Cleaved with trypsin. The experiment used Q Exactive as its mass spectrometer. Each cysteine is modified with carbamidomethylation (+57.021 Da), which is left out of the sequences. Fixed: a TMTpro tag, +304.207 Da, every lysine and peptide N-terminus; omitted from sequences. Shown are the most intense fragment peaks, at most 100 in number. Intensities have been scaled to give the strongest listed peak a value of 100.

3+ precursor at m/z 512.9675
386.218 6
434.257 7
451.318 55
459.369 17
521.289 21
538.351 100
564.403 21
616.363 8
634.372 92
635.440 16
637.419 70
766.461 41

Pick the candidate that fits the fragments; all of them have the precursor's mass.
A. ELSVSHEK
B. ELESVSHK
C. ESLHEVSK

ESLHEVSK, listed as C. Matched b and y ions per candidate: 3 for A, 2 for B and 8 for C.

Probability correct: 0.99
Identified fragments: 386.218 b4++ | 434.257 b1 | 451.318 y1 | 521.289 b2 | 538.351 y2 | 616.363 b3-H2O | 634.372 b3 | 637.419 y3 | 766.461 y4